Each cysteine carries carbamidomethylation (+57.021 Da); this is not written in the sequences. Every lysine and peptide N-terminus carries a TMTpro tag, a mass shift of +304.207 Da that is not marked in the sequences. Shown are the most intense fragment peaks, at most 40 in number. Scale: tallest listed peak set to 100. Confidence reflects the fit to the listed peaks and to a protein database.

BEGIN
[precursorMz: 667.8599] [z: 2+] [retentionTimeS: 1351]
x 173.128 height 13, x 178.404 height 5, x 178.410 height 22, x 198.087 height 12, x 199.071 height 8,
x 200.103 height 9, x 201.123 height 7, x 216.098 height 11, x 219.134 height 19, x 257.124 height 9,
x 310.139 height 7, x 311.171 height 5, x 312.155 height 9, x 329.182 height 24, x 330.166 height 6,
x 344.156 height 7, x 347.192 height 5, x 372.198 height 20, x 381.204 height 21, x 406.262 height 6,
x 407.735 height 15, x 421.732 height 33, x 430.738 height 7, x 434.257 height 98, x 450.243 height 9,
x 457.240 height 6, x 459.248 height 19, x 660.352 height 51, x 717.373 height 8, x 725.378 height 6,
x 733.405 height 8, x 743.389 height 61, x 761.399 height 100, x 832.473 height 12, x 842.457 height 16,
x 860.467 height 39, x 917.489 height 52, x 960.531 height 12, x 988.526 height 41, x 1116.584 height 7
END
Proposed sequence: EPETVGAQSI
ID confidence: 99%
Formula: C51[13C]7H96N12[15N]2O21
Calculated mass: 1333.7050 Da
Precursor error: +0.2 ppm
Share of listed intensity explained: 75%
Cleavages seen: 7 of 9
Precursor neutral mass: 1333.705 Da
Annotated peaks: int. QS-H2O (198.087), int. AQ (200.103), y2-H2O (201.123), int. QS (216.098), y2 (219.134), int. GAQ (257.124), y3-H2O (329.182), y3-NH3 (330.166), int. GAQS (344.156), y3 (347.192), a1 (406.262), b1 (434.257), y5-H2O (457.240), b3 (660.352), a4 (733.405), b4-H2O (743.389), b4 (761.399), a5 (832.473), b5-H2O (842.457), b5 (860.467), b6 (917.489), a7 (960.531), b7 (988.526), b8 (1116.584)

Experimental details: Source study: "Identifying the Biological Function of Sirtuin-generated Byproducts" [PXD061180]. Source species: Homo sapiens. The sample: strain: HCT116; material: cell lysate; extract: soluble fraction after 48-58 °C heat gradient; multiplexed treatments: water control, O-acetyl-ADP-ribose, ADP-ribose, nicotinamide, NAD, AMP (1 mM each). Proteins were cut into peptides with trypsin. MS/MS on Orbitrap Fusion Lumos, fragmentation by HCD.